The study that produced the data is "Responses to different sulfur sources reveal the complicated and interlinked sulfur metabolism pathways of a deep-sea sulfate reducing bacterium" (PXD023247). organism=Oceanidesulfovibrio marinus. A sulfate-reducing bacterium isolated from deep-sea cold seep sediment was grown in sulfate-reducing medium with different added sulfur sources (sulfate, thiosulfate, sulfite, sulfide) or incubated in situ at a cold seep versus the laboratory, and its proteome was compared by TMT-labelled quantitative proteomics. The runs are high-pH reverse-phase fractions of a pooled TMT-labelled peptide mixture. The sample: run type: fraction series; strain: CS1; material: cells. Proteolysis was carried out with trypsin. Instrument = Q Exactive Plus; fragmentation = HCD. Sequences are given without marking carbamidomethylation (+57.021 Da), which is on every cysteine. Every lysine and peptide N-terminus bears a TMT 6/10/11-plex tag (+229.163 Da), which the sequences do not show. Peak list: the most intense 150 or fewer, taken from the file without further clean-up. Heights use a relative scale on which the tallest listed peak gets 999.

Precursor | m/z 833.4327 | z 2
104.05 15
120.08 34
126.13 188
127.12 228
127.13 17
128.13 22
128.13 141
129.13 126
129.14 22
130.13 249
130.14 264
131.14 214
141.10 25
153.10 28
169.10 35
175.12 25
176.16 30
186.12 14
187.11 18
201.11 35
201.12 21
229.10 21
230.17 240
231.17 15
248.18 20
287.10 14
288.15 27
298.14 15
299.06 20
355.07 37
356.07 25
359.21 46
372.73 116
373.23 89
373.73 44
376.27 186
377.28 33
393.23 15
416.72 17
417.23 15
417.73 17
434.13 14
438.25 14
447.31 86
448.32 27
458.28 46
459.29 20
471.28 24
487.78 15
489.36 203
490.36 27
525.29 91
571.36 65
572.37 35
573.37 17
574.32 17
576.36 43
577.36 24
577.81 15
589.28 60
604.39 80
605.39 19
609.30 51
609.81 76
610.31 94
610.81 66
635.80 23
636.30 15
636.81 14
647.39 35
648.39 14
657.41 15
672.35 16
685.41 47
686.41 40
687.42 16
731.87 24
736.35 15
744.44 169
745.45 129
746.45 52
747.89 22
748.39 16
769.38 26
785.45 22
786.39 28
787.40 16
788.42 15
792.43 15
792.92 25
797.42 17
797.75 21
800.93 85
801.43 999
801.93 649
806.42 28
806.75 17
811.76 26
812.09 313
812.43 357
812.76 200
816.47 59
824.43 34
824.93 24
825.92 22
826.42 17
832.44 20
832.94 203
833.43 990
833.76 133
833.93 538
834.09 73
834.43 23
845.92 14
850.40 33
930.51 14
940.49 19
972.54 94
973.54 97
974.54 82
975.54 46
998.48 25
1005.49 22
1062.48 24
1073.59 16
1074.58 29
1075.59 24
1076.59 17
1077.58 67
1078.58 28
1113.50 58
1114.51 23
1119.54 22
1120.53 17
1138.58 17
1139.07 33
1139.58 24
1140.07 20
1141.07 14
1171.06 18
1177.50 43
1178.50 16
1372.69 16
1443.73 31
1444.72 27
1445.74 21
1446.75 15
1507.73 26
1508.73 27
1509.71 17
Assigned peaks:
376.27,y1 +K
489.36,y2 +I
604.39,y3 +D
816.47,y5 +PD
930.51,y6 +N
1077.58,y7 +F
589.28,b3 +PM(ox)D
736.35,b4 +F
850.40,b5 +N
1062.48,b7 +PD
1177.50,b8 +D
525.29,b3-CH4SO
672.35,b4-CH4SO
998.48,b7-CH4SO
1113.50,b8-CH4SO
801.43,precursor-CH4SO^2
824.43,precursor-H2O^2
833.43,precursor^2
104.05,imm M
120.08,imm F
230.17,cleaved tag
126.13,reporter
127.12,reporter
127.13,reporter
128.13,reporter
128.13,reporter
129.13,reporter
129.14,reporter
130.13,reporter
130.14,reporter
131.14,reporter
231.17,cleaved tag iso1
377.28,y1 iso1
490.36,y2 iso1
605.39,y3 iso1
801.93,precursor-CH4SO^2 iso1
824.93,precursor-H2O^2 iso1
833.93,precursor^2 iso1
834.43,precursor^2 iso2
1078.58,y7 iso1
1114.51,b8-CH4SO iso1
1178.50,b8 iso1
Possible identities:
1) PM(ox)DFNPDDIK 98%
Molecular formula: C68[13C]8H118N14[15N]2O23S | Precursor error: +1.4 ppm | Taxon: Oceanidesulfovibrio marinus | Observed mass: 1664.851 Da